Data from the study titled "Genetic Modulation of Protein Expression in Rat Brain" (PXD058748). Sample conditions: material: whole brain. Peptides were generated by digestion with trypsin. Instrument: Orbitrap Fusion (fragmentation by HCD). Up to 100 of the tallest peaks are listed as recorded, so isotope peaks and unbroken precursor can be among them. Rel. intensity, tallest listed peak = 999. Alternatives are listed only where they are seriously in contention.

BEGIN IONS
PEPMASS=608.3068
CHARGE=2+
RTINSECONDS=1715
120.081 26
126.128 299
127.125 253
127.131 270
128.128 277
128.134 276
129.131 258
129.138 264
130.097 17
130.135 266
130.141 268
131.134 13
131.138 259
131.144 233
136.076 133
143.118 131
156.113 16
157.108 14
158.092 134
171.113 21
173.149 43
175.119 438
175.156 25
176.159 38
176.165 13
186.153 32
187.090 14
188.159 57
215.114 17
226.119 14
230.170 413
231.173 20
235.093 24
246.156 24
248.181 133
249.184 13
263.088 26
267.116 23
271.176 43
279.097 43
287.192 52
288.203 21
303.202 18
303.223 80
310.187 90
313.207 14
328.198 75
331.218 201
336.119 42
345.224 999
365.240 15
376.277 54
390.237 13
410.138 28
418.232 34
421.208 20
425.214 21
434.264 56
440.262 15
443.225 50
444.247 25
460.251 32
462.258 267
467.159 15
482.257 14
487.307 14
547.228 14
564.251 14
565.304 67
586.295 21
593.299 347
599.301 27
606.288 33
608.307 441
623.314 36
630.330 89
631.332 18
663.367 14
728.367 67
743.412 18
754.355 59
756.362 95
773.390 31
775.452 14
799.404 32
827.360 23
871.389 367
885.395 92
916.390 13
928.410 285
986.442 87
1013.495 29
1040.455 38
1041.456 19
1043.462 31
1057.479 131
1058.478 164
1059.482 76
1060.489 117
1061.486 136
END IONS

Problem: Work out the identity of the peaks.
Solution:
y3 345.224
precursor++ 608.307
y1 175.119
cleaved tag 230.170
b5 871.389
b3 593.299
reporter ion 126.128
b6 928.410
reporter ion 128.128
reporter ion 128.134
reporter ion 127.131
reporter ion 130.141
b2 462.258
reporter ion 130.135
reporter ion 129.138
reporter ion 131.138
reporter ion 129.131
reporter ion 127.125
reporter ion 131.144
b1 331.218
y1-NH3 158.092
imm. Y 136.076
int. GI-CO 143.118
b4 756.362
y7 885.395
a1 303.223
y3-NH3 328.198
a4 728.367
a3 565.304
y6 754.355
a2 434.264
y4-NH3 443.225
y2-NH3 271.176
int. YD 279.097
int. YDG 336.119
y5 623.314
y5-NH3 606.288
y4 460.251
int. MYD 410.138
precursor-H2O++ 599.301
int. MM 263.088
b2-H2O 444.247
int. MM-CO 235.093
int. GI 171.113
y2 288.203
cleaved tag isotope 231.173
int. MYDG 467.159
y1-H2O 157.108
reporter ion 131.134

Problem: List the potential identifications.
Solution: {"(tmt)-TMMYDGIR": 0.99}